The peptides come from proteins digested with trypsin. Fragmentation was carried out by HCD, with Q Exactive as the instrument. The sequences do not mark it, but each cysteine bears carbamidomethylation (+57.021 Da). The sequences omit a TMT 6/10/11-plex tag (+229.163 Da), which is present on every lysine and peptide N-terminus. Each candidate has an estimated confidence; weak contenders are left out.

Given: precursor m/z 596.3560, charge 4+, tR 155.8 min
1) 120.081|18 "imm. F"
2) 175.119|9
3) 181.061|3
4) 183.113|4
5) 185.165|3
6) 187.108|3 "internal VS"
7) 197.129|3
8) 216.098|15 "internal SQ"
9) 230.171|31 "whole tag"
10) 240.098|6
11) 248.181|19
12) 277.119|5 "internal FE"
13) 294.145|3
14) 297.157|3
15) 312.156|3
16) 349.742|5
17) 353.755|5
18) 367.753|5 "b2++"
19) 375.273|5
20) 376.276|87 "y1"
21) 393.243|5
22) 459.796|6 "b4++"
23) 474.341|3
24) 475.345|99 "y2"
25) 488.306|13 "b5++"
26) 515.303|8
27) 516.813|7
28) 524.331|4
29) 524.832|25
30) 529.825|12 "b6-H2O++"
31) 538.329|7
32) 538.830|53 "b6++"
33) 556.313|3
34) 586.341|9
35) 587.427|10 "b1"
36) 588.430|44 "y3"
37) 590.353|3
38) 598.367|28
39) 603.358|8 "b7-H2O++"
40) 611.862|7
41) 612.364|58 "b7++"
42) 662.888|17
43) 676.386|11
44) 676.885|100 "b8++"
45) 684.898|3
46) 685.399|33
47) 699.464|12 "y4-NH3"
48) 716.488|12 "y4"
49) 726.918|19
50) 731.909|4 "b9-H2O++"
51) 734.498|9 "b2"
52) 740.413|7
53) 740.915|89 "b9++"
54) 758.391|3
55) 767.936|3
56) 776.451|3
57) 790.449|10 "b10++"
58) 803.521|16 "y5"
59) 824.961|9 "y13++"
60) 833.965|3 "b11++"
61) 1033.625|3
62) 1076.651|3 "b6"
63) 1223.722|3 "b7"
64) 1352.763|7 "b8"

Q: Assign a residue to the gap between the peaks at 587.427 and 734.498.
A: Measured gap 147.071 versus residue mass 147.068: a match to phenylalanine (F).

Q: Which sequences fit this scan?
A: KFPSGTFEQVSQLVK
P(correct): 0.99

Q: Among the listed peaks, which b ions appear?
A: b1, b2, b4, b5, b6, b7, b8, b9, b10 and b11.

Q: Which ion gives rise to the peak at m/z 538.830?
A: The signal at m/z 538.830 corresponds to b6++, namely the first 6 residues (KFPSGT), charge 2+.

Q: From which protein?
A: Vitamin D-binding protein (GC, P02774), residues 51 to 65.

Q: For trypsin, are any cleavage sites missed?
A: 1 left uncut: after K1.